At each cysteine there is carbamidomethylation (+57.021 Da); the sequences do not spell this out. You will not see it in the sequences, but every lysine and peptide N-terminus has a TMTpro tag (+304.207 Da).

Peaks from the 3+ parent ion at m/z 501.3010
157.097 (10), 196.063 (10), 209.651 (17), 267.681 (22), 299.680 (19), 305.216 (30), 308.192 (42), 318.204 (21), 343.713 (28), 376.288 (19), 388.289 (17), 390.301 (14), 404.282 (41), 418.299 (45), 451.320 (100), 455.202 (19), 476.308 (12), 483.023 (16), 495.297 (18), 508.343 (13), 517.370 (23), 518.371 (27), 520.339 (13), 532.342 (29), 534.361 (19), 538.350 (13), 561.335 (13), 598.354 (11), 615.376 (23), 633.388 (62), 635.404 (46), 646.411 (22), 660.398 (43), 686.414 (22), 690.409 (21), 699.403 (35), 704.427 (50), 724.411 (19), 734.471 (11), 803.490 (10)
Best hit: VQTAVTM[Oxidation]K (prob. 99%)
PTMs: oxidation on M7; Elemental formula: C53[13C]14H118N12[15N]4O19S; Explained intensity: 54%; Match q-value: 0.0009; Species: Homo sapiens
What each peak is: 267.681: y2-CH4SO++; 299.680: y2++; 305.216: intact tag; 376.288: a1; 404.282: b1; 451.320: y1; 495.297: parent-H2O+++; 532.342: b2; 598.354: y2; 615.376: b3-H2O; 633.388: b3; 635.404: y3-CH4SO; 686.414: b4-H2O; 699.403: y3; 704.427: b4; 734.471: y4-CH4SO; 803.490: b5

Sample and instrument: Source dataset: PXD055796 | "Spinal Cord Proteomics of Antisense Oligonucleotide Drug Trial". Species sampled: Homo sapiens. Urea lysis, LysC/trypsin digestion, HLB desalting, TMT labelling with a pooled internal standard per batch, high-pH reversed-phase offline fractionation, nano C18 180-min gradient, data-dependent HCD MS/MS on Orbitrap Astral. Recorded for this sample: run type: fraction series; material: spinal cord tissue; extract: high-pH reversed-phase peptide fraction; fraction: 05. Protease used: trypsin. The instrument in this experiment was Orbitrap Astral; ions were fragmented by HCD.